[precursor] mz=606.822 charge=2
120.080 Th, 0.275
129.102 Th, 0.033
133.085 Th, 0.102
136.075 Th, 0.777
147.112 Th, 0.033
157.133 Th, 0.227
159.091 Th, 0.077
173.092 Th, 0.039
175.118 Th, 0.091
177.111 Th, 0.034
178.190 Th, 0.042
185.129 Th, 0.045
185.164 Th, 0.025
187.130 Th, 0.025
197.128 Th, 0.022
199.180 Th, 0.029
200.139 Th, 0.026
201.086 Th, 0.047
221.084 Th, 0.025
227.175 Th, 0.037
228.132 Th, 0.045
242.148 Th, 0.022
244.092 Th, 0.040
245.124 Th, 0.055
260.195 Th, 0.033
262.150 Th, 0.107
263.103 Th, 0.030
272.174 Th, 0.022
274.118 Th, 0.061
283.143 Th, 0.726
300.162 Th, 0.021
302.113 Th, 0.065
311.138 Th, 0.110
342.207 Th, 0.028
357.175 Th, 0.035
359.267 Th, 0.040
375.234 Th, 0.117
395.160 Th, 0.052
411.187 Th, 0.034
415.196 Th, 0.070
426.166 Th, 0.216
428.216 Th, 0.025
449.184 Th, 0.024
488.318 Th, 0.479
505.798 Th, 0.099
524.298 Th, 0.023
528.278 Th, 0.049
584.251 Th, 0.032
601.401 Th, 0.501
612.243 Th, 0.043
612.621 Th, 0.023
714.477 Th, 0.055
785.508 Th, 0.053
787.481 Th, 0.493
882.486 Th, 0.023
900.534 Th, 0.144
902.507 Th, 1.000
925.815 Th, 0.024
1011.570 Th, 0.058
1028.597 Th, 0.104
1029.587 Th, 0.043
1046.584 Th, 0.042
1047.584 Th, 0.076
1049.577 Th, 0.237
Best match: YFDWILISR
Estimated confidence: 0.99
Calculated monoisotopic mass: 1211.6339 Da
Share of listed intensity explained: 75%
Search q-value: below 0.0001
Protein match: Phosphatidylinositol-3-phosphatase SAC1 (SACM1L, Q9NTJ5)
What each peak is:
120.080 Th, 0.275 "imm. F"
129.102 Th, 0.033 "?"
133.085 Th, 0.102 "?"
136.075 Th, 0.777 "imm. Y"
147.112 Th, 0.033 "?"
157.133 Th, 0.227 "?"
159.091 Th, 0.077 "imm. W"
173.092 Th, 0.039 "?"
175.118 Th, 0.091 "y1"
177.111 Th, 0.034 "?"
178.190 Th, 0.042 "?"
185.129 Th, 0.045 "?"
185.164 Th, 0.025 "?"
187.130 Th, 0.025 "?"
197.128 Th, 0.022 "?"
199.180 Th, 0.029 "internal-IL-CO"
200.139 Th, 0.026 "?"
201.086 Th, 0.047 "?"
221.084 Th, 0.025 "?"
227.175 Th, 0.037 "internal-IL"
228.132 Th, 0.045 "?"
242.148 Th, 0.022 "?"
244.092 Th, 0.040 "?"
245.124 Th, 0.055 "y2-NH3"
260.195 Th, 0.033 "?"
262.150 Th, 0.107 "y2"
263.103 Th, 0.030 "internal-FD"
272.174 Th, 0.022 "?"
274.118 Th, 0.061 "internal-DW-CO"
283.143 Th, 0.726 "a2"
300.162 Th, 0.021 "?"
302.113 Th, 0.065 "internal-DW"
311.138 Th, 0.110 "b2"
342.207 Th, 0.028 "?"
357.175 Th, 0.035 "?"
359.267 Th, 0.040 "?"
375.234 Th, 0.117 "y3"
395.160 Th, 0.052 "?"
411.187 Th, 0.034 "?"
415.196 Th, 0.070 "internal-DWI"
426.166 Th, 0.216 "b3"
428.216 Th, 0.025 "?"
449.184 Th, 0.024 "internal-FDW"
488.318 Th, 0.479 "y4"
505.798 Th, 0.099 "?"
524.298 Th, 0.023 "?"
528.278 Th, 0.049 "internal-DWIL"
584.251 Th, 0.032 "a4"
601.401 Th, 0.501 "y5"
612.243 Th, 0.043 "b4"
612.621 Th, 0.023 "?"
714.477 Th, 0.055 "?"
785.508 Th, 0.053 "?"
787.481 Th, 0.493 "y6"
882.486 Th, 0.023 "?"
900.534 Th, 0.144 "?"
902.507 Th, 1.000 "y7"
925.815 Th, 0.024 "?"
1011.570 Th, 0.058 "?"
1028.597 Th, 0.104 "?"
1029.587 Th, 0.043 "?"
1046.584 Th, 0.042 "?"
1047.584 Th, 0.076 "?"
1049.577 Th, 0.237 "y8"

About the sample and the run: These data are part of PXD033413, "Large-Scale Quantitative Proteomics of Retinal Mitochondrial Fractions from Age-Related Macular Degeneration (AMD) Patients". Species sampled: Homo sapiens. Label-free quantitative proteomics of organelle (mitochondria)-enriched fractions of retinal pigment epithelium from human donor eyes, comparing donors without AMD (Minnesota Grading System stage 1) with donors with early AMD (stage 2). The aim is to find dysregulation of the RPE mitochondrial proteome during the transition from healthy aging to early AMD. Conditions of this sample: material: retinal pigment epithelium, organelle-enriched fraction; clinical group: no AMD (Minnesota Grading System stage 1). Digestion: trypsin. MS/MS acquired on Orbitrap Fusion Lumos.